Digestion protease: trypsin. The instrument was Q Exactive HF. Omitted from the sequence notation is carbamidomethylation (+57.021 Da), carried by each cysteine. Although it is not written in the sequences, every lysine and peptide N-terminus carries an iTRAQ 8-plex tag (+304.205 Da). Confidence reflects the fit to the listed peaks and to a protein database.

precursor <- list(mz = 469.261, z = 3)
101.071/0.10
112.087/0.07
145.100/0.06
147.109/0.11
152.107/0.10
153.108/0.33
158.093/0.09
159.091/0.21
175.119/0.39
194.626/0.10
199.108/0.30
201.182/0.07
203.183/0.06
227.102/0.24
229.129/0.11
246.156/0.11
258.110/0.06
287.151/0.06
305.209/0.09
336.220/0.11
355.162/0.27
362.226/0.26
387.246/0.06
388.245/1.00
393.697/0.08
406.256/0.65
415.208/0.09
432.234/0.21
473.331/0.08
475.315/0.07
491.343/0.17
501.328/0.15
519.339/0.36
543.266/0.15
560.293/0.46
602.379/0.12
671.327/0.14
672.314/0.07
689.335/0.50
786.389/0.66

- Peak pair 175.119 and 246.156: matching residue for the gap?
  Observed difference: 71.037. Matching residue: alanine (A). Residue mass: 71.037.

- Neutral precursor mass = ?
  1404.761 Da, the result of (m/z minus 1.00728) times 3.

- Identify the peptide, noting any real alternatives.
    TLTPEQWAR - 99%

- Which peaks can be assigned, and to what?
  [(101.07, "imm Q"), (112.09, "imm R-NH3"), (158.09, "y1-NH3"), (159.09, "imm W"), (175.12, "y1"), (199.11, "int(TP)"), (227.10, "int(PE)"), (229.13, "y2-NH3"), (246.16, "y2"), (258.11, "int(EQ)"), (355.16, "int(PEQ)"), (393.70, "y6 2+"), (406.26, "b1"), (415.21, "y3-NH3"), (432.23, "y3"), (491.34, "a2"), (501.33, "b2-H2O"), (519.34, "b2"), (543.27, "y4-NH3"), (560.29, "y4"), (602.38, "b3-H2O"), (671.33, "y5-H2O"), (672.31, "y5-NH3"), (689.34, "y5"), (786.39, "y6")]

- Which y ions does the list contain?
  y1, y2, y3, y4, y5 and y6.